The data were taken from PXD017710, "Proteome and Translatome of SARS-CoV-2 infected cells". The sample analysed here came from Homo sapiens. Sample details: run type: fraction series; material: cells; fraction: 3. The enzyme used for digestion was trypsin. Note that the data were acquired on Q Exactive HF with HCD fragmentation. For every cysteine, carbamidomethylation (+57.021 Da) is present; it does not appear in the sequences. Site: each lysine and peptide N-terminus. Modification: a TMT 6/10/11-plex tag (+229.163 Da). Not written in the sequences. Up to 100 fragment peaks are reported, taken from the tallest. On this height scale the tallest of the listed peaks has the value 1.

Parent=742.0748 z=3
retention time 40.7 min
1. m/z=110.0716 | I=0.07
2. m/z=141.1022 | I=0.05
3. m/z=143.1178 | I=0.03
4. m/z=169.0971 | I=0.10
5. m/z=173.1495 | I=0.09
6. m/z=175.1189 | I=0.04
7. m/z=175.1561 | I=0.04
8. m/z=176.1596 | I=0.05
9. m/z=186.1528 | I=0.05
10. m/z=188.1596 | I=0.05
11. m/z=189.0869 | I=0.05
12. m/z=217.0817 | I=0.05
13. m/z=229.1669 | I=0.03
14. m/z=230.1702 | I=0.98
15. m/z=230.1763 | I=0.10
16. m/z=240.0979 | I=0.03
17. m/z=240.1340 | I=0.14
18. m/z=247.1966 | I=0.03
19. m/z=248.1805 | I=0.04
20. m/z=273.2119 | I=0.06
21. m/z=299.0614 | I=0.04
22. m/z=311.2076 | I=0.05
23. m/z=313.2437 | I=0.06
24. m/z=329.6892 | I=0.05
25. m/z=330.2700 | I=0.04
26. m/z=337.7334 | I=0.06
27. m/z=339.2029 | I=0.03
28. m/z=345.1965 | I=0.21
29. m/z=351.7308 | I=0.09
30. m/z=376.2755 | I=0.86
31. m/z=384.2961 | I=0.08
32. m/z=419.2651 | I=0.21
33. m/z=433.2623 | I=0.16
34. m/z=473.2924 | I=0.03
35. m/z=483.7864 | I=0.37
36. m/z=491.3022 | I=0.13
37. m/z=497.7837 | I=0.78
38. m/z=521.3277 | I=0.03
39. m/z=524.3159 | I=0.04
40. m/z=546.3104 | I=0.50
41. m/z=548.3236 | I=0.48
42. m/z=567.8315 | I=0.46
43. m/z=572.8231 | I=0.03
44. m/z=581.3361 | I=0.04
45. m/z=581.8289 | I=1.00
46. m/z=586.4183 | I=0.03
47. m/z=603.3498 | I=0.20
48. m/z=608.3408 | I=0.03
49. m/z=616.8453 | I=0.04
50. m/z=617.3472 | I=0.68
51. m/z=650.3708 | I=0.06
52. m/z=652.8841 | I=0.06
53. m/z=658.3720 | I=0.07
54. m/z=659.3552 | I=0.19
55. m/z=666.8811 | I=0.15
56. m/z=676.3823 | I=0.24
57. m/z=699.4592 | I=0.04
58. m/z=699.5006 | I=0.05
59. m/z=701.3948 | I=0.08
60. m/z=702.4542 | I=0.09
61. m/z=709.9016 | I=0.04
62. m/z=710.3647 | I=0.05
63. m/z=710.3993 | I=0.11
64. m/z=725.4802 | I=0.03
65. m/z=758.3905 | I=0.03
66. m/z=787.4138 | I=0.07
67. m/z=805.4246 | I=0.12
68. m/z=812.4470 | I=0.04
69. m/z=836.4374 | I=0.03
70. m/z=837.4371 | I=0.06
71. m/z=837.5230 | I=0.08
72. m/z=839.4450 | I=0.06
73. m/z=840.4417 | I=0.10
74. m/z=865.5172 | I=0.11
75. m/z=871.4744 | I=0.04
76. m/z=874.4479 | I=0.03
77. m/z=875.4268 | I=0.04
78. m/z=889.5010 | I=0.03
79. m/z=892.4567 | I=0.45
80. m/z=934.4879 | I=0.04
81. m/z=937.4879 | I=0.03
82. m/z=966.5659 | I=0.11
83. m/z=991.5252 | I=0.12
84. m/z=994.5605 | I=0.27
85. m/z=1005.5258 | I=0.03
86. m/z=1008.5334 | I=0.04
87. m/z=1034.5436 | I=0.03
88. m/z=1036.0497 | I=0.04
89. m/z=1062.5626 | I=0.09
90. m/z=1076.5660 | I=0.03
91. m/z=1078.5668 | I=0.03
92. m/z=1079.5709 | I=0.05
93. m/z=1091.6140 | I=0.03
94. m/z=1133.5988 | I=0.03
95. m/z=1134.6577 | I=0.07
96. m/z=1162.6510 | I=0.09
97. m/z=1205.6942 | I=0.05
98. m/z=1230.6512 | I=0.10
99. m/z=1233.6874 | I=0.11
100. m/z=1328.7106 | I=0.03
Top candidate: DKYEPAAVSEQGDK
Posterior probability: 0.99
Not ruled out: n/a
Modifications: only the fixed ones | Calculated monoisotopic mass: 2223.1992 Da | Backbone bonds with an ion: 13 of 13 | Protein: Sodium/potassium-transporting ATPase subunit alpha-1 (ATP1A1, P05023) | Protein's organism: Homo sapiens | Observed mass: 2223.203 Da | Residues the ladder does not order: none
What each peak is: b6^2 at 581.83, tag ion at 230.17, y1 at 376.28, b4^2 at 497.78, b7^2 at 617.35, b5^2 at 546.31, y3 at 548.32, y6 at 892.46, b4 at 994.56, y4 at 676.38, b1 at 345.20, y4-NH3 at 659.36, b3^2 at 433.26, b8^2 at 666.88, internal PAA at 240.13, y2 at 491.30, y7 at 991.53, y5 at 805.42, b7 at 1233.69, b3 at 865.52, a4 at 966.57, b9^2 at 710.40, internal PA at 169.10, y10 at 1230.65, b2^2 at 351.73, b6 at 1162.65, b2 at 702.45, y8 at 1062.56, a3 at 837.52, b9-H2O^2 at 701.39, y4-H2O at 658.37, a6 at 1134.66, y5-H2O at 787.41, internal KYE at 650.37, internal SE-CO at 189.09, internal PA-CO at 141.10, internal SE at 217.08, y4-H2O^2 at 329.69, a7 at 1205.69, y6-NH3 at 875.43, y6-H2O at 874.45, internal KY at 521.33, b6-H2O^2 at 572.82, internal PAAV at 339.20, y9 at 1133.60, b5 at 1091.61, y2-H2O at 473.29, b7-H2O^2 at 608.34